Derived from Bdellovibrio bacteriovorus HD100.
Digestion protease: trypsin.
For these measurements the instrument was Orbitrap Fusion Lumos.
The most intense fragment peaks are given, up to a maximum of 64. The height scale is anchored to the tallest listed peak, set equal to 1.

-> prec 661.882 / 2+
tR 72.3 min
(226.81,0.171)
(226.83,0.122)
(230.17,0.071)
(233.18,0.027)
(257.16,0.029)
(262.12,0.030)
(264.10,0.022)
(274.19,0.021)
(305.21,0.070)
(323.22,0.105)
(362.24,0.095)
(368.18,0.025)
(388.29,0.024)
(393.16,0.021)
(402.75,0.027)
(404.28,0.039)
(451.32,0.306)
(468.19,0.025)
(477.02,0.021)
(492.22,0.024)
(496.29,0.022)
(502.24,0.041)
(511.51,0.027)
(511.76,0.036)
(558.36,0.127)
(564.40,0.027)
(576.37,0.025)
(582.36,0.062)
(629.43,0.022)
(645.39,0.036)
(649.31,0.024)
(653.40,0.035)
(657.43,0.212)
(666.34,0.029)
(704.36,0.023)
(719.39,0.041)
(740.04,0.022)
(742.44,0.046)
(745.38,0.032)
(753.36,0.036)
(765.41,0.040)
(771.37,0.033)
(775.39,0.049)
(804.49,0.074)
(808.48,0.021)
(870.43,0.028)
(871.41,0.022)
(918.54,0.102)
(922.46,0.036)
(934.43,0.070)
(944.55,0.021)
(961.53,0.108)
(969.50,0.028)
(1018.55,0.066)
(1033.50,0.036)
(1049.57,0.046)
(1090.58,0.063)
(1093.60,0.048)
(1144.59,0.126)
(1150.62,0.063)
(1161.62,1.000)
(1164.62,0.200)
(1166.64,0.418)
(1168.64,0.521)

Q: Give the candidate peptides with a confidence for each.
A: (tmtpro)-GPVVFNMVR 99%

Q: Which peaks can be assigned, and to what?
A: y2-NH3+ at 257.16; y2+ at 274.19; cleaved tag at 305.21; b1+ at 362.24; y4-NH3+ at 502.24; b3+ at 558.36; a4+ at 629.43; y5-NH3+ at 649.31; b4+ at 657.43; y5+ at 666.34; y6+ at 765.41; b5+ at 804.49; b6+ at 918.54; y8+ at 961.53; b7+ at 1049.57
Apparently also in the isolation window: (tmtpro)-M(ox)MTSYVIGQAMK(tmtpro) [z=3] - y1+ at 451.32; y2+ at 582.36; y3+ at 653.40; b4+ at 771.37; b5+ at 934.43; b6+ at 1033.50